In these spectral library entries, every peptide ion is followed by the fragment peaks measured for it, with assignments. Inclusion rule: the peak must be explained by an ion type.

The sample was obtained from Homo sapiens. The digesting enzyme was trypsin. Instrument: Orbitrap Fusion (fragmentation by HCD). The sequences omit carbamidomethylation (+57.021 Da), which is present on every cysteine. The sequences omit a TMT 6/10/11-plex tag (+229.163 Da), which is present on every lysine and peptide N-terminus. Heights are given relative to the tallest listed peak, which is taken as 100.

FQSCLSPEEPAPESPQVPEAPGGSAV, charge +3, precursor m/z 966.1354
141.102 4 int PA-CO
169.097 4 int PA
189.123 5 y2
199.107 8 int PE-CO
212.103 10 int PGG
226.119 23 int PQ
227.103 28 int PE
230.170 16 intact tag
295.139 4 int SPQ-H2O
296.124 5 int SPE-H2O
298.139 14 int EPA
299.134 10 int PGGS
313.150 4 int SPQ
314.134 18 int SPE
325.187 18 int PQV
356.145 17 int PEE
370.171 13 int PGGSA
395.193 6 int EPAP
412.218 5 int SPQV
443.177 4 int SPEE
469.239 10 y6-H2O
482.222 5 int PAPES
487.251 69 y6
505.296 6 b2
524.235 4 int PEEPA
539.246 14 int PESPQ
558.287 16 y7
592.325 5 b3
622.320 5 int PQVPEA
638.315 21 int PESPQV
724.366 4 a4
752.359 17 b4
766.371 6 y9-H2O
784.384 41 y9
837.447 6 a5
865.445 40 b5
924.483 7 a6
934.463 10 b6-H2O
952.476 100 b6
1108.564 5 y12
1150.569 4 a8
1161.541 4 b8-NH3
1178.570 25 b8
1279.616 10 a9
1307.615 50 b9
1404.657 6 b10
1447.704 6 a11
1475.703 39 b11
1701.806 5 b13
Match probability: 0.99

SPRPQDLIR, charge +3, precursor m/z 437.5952
112.087 8 imm(R-NH3)
158.092 13 y1-NH3
175.119 73 y1
230.170 74 intact tag
271.177 6 y2-NH3
285.682 19 b3^2
288.202 9 y2
317.202 41 b1
341.145 5 int PQD
362.702 6 y6-NH3^2
371.216 13 y6^2
398.236 5 b5^2
401.287 41 y3
455.751 100 b6^2
489.279 6 y8-NH3^2
497.794 15 y8^2
512.293 37 b7^2
516.313 28 y4
553.330 40 b3-NH3
568.835 16 b8^2
627.346 16 y5-NH3
644.374 19 y5
707.385 6 int PRPQDL
741.426 49 y6
977.554 5 y8-NH3
Match probability: 0.99

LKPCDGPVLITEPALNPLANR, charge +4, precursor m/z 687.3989
102.055 5 imm(E)
141.102 5 int PA-CO
169.097 9 int PA
169.133 1 int PV-CO
175.119 5 y1
197.128 5 int PV
203.103 2 int TE-CO
213.087 2 int TE-H2O
215.139 1 int IT
228.134 1 int LN
230.170 3 intact tag
231.097 3 int TE
272.135 1 y2-NH3
282.181 4 int PAL
285.671 5 y5^2
289.161 2 y2
299.172 1 int ALN
310.212 6 int PVL
325.187 1 int LNP
343.254 2 b1
350.759 3 b2^2
360.199 4 y3
396.224 6 int PALN
473.284 3 y4
479.302 1 b4^2
483.281 12 y9^2
536.815 26 b5^2
553.308 4 y5-NH3
565.326 37 b6^2
570.336 43 y5
613.853 8 b7^2
654.382 2 b8-H2O^2
663.387 100 b8^2
667.352 3 y6-NH3
684.380 26 y6
700.513 4 b2
710.924 2 b9-H2O^2
719.929 95 b9^2
776.472 25 b10^2
797.464 17 y7
817.990 23 b11-H2O^2
826.995 7 b11^2
868.501 11 y8
882.512 9 b12-H2O^2
891.516 12 b12^2
948.525 4 y9-NH3
965.554 76 y9
975.555 2 b14^2
1072.626 4 b5
1076.582 2 y10-H2O
1094.599 6 y10
1129.652 2 b6
1195.644 10 y11
1308.728 1 y12
1325.764 2 b8
1438.856 2 b9
Match probability: 0.99

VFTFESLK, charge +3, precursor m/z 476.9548
102.055 18 imm(E)
120.081 61 imm(F)
173.128 11 int SL-CO
201.124 2 int SL
221.129 2 int FT-CO
230.170 16 intact tag
245.183 3 y2^2
249.123 2 int FT
277.118 5 int FE
301.243 5 a1
329.238 18 b1
359.248 2 y1-NH3
376.275 100 y1
448.311 2 a2
489.360 30 y2
549.360 7 a3
558.385 4 y3-H2O
559.344 26 b3-H2O
576.392 73 y3
577.353 63 b3
687.424 13 y4-H2O
696.428 11 a4
705.435 14 y4
706.413 9 b4-H2O
724.424 33 b4
825.472 4 a5
853.466 19 b5
912.503 2 a6
922.487 12 b6-H2O
940.498 8 b6
Match probability: 0.99

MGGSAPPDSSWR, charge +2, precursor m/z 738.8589
112.087 2 imm(R-NH3)
158.092 3 y1-NH3
159.091 12 imm(W)
175.119 27 y1
230.170 55 intact tag
246.124 2 int SW-CO
274.118 2 int SW
310.138 6 int PPD
333.215 11 a1
344.171 11 y2-NH3
361.212 18 b1
397.171 3 int PPDS
418.232 6 b2
431.202 2 y3-NH3
448.229 3 y3
475.255 7 b3
517.253 4 y4-H2O
518.234 2 y4-NH3
534.291 4 a4
535.262 100 y4
562.285 27 b4
605.329 17 a5
615.314 3 b5-H2O
633.323 66 b5
650.289 2 y5
729.851 12 precursor-H2O^2
747.341 4 y6
826.385 3 y7-H2O
827.370 11 y7-NH3
844.394 30 y7
915.430 7 y8
942.455 59 b8
1002.464 4 y9
1029.484 4 b9
1059.486 7 y10
1088.522 3 a10
1098.505 5 b10-H2O
1116.510 48 b10
Match probability: 0.99

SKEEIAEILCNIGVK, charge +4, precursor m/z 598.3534
102.055 2 imm(E)
133.043 11 imm(C(cam))
230.170 11 intact tag
274.121 2 int LC
275.081 9 int CN
376.275 56 y1
388.165 3 int LCN
466.776 4 b4^2
475.344 15 y2
487.307 2 int KE
523.318 7 b5^2
532.365 100 y3
558.838 12 b6^2
594.096 7 precursor-NH3^4
594.349 4 precursor-NH3^4 isotope
623.358 93 b7^2
645.451 7 y4
679.900 80 b8^2
736.443 46 b9^2
742.469 2 y5-NH3
759.496 7 y5
816.457 12 b10^2
873.479 19 b11^2
902.503 3 y6-NH3
919.526 4 y6
1245.700 4 b7
1358.792 2 b8
1471.864 2 b9
Match probability: 0.99